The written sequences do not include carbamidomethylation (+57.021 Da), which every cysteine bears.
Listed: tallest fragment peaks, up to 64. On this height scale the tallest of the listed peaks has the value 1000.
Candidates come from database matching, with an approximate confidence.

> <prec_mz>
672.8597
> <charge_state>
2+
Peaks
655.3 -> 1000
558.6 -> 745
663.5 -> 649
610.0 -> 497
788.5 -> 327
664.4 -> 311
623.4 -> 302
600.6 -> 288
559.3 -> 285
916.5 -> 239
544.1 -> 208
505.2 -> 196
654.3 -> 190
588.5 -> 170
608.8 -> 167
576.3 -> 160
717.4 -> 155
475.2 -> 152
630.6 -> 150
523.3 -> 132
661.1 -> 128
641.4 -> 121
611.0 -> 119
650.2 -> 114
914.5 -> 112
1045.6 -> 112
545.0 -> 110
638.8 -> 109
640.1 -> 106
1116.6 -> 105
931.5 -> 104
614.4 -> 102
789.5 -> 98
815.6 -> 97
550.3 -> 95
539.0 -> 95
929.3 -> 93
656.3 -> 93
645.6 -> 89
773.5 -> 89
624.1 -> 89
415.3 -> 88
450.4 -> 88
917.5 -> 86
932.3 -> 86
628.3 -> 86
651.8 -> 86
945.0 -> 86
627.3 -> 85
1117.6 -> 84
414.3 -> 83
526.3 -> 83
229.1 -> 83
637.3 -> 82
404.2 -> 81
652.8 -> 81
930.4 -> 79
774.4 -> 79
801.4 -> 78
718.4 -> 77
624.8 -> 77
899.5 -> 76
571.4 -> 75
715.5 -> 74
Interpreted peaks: y10++ at 558.6; precursor-H2O++ at 663.5; y7+ at 788.5; y11++ at 623.4; y8+ at 916.5; y5+ at 588.5; y6+ at 717.4; y4+ at 475.2; y9++ at 523.3; y9+ at 1045.6; y10+ at 1116.6; y7+ isotope at 789.5; y8+ isotope at 917.5; b6+ at 628.3; y10+ isotope at 1117.6; b2+ at 229.1; y3+ at 404.2; y6+ isotope at 718.4; y8-NH3+ at 899.5; y5-NH3+ at 571.4
Suggested sequence: VEAEQAELATKR (99%)
Mods: none
Share of listed intensity explained: 37%
Bond coverage: 9 of 11
Species: Chlamydomonas reinhardtii
Neutral mass: 1343.705 Da
Residues the ladder does not order: T10-R12

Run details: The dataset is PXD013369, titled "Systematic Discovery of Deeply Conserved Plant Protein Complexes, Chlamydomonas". The sample originates from Chlamydomonas reinhardtii. Co-fractionation mass spectrometry (CF-MS) of Chlamydomonas reinhardtii native protein extracts, used to find conserved plant protein complexes. Whole-organism extract of strain UTEX 90 was separated by size exclusion and by ion exchange chromatography. An attempted nuclear extract of the cell-wall-less strain UTEX 2337 was separated by size exclusion. Each fraction was analysed by LC-MS/MS. Sample details: run type: fraction series; strain: UTEX 2337 (cell wall-less); material: whole cells; extract: nuclear extract (CelLytic PN kit); method: size exclusion fractionation (BioSep-SEC-s4000), Orbitrap Fusion; fraction: 14. enzyme=trypsin. Fragment masses are of low resolution, good to about 0.5 m/z.